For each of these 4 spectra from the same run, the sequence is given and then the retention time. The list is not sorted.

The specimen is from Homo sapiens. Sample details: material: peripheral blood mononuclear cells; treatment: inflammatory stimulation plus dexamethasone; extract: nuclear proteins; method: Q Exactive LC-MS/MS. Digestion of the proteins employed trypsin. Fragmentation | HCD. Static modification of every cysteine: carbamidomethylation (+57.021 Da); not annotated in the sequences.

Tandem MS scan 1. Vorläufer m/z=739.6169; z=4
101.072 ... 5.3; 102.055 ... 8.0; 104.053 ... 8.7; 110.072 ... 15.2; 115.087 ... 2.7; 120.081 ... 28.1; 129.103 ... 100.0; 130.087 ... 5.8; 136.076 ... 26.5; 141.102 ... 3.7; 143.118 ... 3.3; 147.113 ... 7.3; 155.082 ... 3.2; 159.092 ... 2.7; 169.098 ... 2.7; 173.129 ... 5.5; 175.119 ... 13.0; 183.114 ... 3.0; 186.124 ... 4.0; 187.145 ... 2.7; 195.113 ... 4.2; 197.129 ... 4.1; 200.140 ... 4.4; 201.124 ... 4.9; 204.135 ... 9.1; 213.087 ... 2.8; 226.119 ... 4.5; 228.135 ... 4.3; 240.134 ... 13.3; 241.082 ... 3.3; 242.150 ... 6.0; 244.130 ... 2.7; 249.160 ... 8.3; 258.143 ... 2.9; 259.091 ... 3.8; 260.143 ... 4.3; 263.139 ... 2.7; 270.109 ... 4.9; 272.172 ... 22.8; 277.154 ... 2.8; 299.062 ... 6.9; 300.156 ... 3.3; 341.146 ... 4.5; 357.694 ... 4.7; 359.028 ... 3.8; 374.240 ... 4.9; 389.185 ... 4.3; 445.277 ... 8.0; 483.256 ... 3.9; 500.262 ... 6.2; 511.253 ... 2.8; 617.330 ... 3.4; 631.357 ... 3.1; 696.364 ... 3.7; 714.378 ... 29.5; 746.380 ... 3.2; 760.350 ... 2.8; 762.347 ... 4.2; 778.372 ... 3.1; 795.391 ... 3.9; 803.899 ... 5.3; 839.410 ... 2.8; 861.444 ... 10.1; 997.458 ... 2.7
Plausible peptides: {"MKEEYDKIQIADLMEEKFPGDAGLGK": "very strong"}
Interpreted peaks:
m/z 147.113: y1
m/z 204.135: y2
m/z 374.240: y4
m/z 445.277: y5
m/z 617.330: y7
m/z 714.378: y8
m/z 357.694: y8++
m/z 861.444: y9
m/z 746.380: y14++
m/z 803.899: y15++
m/z 839.410: y16++
m/z 260.143: b2
m/z 389.185: b3
m/z 341.146: b5++
m/z 129.103: y1-H2O
m/z 130.087: y1-NH3
m/z 186.124: y2-H2O
m/z 696.364: y8-H2O
m/z 228.135: GLG internal
m/z 242.150: AGL internal
m/z 270.109: PGD internal
m/z 300.156: IAD internal
m/z 511.253: PGDAGL internal
m/z 101.072: immonium Q
m/z 102.055: immonium E
m/z 104.053: immonium M
m/z 120.081: immonium F
m/z 136.076: immonium Y
Retention time: 151.4 min

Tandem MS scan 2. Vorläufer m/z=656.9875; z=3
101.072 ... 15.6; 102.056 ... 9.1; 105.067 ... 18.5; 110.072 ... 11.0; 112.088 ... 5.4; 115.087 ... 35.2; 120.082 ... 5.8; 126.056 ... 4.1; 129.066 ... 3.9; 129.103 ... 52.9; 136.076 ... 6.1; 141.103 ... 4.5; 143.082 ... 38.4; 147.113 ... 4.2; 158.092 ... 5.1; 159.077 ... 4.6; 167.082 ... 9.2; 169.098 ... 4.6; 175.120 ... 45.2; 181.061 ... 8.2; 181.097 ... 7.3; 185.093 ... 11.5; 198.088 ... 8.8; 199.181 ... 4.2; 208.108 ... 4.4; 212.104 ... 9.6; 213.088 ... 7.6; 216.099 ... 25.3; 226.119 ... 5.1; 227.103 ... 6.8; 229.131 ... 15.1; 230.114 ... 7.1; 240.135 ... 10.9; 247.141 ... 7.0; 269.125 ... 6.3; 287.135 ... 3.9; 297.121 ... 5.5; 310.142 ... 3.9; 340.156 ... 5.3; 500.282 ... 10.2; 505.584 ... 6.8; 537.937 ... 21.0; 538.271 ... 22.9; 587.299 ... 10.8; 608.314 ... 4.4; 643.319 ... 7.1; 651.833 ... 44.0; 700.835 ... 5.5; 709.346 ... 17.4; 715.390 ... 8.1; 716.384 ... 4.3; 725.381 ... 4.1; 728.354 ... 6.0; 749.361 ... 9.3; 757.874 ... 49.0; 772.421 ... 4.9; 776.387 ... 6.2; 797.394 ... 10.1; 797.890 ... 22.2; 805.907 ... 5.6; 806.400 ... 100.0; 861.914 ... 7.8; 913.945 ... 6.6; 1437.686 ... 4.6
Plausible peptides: {"AASQPPN[+0.9840]SSEAGRKPWER": "very strong"}
Interpreted peaks:
m/z 175.120: y1
m/z 587.299: y4
m/z 715.390: y5
m/z 500.282: y8++
m/z 608.314: y10++
m/z 651.833: y11++
m/z 709.346: y12++
m/z 757.874: y13++
m/z 806.400: y14++
m/z 913.945: y16++
m/z 143.082: b2
m/z 230.114: b3
m/z 158.092: y1-NH3
m/z 287.135: y2-NH3
m/z 643.319: y11-NH3++
m/z 700.835: y12-NH3++
m/z 749.361: y13-NH3++
m/z 797.394: y14-H2O++
m/z 797.890: y14-NH3++
m/z 861.914: y15-NH3++
m/z 212.104: b3-H2O
m/z 115.087: a2
m/z 129.066: AG internal
m/z 159.077: AS internal
m/z 185.093: PN[+0.9840]-CO internal
m/z 198.088: SQ-H2O internal
m/z 213.088: PN[+0.9840] internal
m/z 216.099: SQ internal
m/z 226.119: QP internal
m/z 310.142: PPN[+0.9840] internal
m/z 101.072: immonium Q
m/z 102.056: immonium E
m/z 112.088: immonium R-NH3
Retention time: 7.4 min

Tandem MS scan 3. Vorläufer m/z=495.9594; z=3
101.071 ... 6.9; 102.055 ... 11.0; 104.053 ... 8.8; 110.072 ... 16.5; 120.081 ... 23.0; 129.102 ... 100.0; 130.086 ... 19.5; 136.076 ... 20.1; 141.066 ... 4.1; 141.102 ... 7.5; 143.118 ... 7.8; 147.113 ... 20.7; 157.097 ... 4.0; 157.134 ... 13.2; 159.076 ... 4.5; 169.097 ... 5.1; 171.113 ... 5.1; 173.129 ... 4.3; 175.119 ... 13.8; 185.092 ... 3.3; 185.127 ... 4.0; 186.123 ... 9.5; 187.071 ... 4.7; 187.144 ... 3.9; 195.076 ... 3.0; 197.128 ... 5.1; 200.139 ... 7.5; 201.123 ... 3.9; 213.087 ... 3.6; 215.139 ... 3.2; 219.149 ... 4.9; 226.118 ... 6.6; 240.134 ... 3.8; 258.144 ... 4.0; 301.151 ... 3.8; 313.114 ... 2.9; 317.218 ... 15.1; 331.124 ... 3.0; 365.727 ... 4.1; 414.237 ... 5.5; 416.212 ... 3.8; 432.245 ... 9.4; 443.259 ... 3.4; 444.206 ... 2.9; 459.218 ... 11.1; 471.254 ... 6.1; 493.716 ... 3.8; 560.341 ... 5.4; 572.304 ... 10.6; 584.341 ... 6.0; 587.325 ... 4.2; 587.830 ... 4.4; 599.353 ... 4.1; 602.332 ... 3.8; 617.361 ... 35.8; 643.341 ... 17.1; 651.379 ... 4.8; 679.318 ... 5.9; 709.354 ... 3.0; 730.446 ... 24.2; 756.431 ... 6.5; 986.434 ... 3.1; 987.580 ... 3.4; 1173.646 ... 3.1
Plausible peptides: {"LAKGESGILGKDGLK": "very strong"}
Interpreted peaks:
m/z 147.113: y1
m/z 317.218: y3
m/z 432.245: y4
m/z 560.341: y5
m/z 617.361: y6
m/z 730.446: y7
m/z 365.727: y7++
m/z 987.580: y10
m/z 1173.646: y12
m/z 587.325: y12++
m/z 651.379: y13++
m/z 185.127: b2
m/z 643.341: b7
m/z 756.431: b8
m/z 129.102: y1-H2O
m/z 130.086: y1-NH3
m/z 414.237: y4-H2O
m/z 599.353: y6-H2O
m/z 157.134: a2
m/z 240.134: SGI-H2O internal
m/z 258.144: SGI internal
m/z 301.151: GKD internal
m/z 331.124: GESG internal
m/z 102.055: immonium E
m/z 587.830: y12++ iso1
Retention time: 13.5 min

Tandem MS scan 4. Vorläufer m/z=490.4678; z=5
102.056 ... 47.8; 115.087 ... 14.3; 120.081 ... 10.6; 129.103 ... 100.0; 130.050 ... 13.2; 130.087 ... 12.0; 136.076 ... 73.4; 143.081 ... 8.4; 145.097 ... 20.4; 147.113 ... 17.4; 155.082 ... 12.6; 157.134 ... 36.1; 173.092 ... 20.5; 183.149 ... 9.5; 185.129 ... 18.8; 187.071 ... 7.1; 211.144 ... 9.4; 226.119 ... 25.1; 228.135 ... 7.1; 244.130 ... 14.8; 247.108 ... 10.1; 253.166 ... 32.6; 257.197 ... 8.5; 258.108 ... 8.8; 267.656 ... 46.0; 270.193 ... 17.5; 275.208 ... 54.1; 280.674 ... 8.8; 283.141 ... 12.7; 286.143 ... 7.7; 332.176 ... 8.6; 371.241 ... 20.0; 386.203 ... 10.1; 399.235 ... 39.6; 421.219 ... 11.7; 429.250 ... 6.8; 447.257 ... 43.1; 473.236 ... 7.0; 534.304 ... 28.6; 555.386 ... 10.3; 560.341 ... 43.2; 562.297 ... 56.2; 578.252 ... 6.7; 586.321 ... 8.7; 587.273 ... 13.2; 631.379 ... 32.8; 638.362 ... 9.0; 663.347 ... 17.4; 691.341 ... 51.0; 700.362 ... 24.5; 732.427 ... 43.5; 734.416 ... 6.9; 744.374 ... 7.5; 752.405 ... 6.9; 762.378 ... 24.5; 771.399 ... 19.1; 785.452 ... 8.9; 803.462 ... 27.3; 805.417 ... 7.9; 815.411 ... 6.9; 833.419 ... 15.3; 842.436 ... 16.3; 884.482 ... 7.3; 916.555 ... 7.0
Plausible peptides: {"LREYEAALNSKDAALATALGDKK": "very strong"}
Interpreted peaks:
m/z 147.113: y1
m/z 275.208: y2
m/z 447.257: y4
m/z 560.341: y5
m/z 280.674: y5++
m/z 631.379: y6
m/z 732.427: y7
m/z 803.462: y8
m/z 916.555: y9
m/z 270.193: b2
m/z 399.235: b3
m/z 562.297: b4
m/z 691.341: b5
m/z 762.378: b6
m/z 833.419: b7
m/z 129.103: y1-H2O
m/z 130.087: y1-NH3
m/z 257.197: y2-H2O
m/z 429.250: y4-H2O
m/z 785.452: y8-H2O
m/z 253.166: b2-NH3
m/z 744.374: b6-H2O
m/z 815.411: b7-H2O
m/z 371.241: a3
m/z 534.304: a4
m/z 663.347: a5
m/z 805.417: a7
m/z 115.087: AA-CO internal
m/z 143.081: AA internal
m/z 145.097: AT-CO internal
m/z 155.082: AT-H2O internal
m/z 157.134: AL-CO internal
m/z 173.092: AT internal
m/z 185.129: AL internal
m/z 187.071: DA internal
m/z 228.135: LN internal
m/z 244.130: KD internal
m/z 258.108: DAA internal
m/z 286.143: LGD internal
m/z 386.203: ALNS internal
m/z 102.056: immonium E
m/z 136.076: immonium Y
Retention time: 81.7 min